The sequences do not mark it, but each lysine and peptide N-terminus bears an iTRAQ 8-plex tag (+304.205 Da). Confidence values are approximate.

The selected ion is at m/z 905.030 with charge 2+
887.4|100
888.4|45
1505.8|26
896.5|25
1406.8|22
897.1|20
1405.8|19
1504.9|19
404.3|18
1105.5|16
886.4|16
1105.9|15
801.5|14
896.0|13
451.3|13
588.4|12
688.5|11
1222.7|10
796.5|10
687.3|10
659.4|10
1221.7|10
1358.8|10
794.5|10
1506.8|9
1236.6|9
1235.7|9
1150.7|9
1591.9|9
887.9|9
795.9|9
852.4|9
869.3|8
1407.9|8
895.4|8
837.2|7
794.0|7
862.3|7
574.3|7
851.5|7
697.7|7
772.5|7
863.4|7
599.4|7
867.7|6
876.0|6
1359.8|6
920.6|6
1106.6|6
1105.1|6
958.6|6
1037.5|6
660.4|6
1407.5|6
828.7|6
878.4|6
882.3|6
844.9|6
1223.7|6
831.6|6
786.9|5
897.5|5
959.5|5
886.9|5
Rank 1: VGINYWLAHK [firm]
PTMs: only the fixed ones | Elemental formula: C72[13C]14H133N21[15N]2O19 | Bonds covered: 8 of 9 | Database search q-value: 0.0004 | From protein: Alpha-lactalbumin (LALBA, P00711) | Organism: Bos taurus | Order taken from the database: G2-I3
Ions assigned: 1405.8 y9, 404.3 b1, 896.0 p-18(2+), 451.3 y1, 588.4 y2, 688.5 b4, 659.4 y3, 1221.7 b8, 1358.8 b9, 1235.7 y7, 1150.7 b7, 574.3 b3, 851.5 b5, 772.5 y4, 1359.8 b9 13C, 958.6 y5, 1037.5 b6

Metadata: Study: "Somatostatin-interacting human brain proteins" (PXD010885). The sample comes from Homo sapiens. Recorded for this sample: material: brain frontal lobe extract; clinical group: non-dementia postmortem; extract: streptavidin affinity capture eluate with biotinylated somatostatin peptide baits; mixed baits: SST28, SST14, SST14Δ7–10 control. Proteolysis was carried out with trypsin. The fragmentation method was CID, and the measurements were made on Orbitrap Fusion ETD. MS2 resolution: low (0.5 m/z tolerance).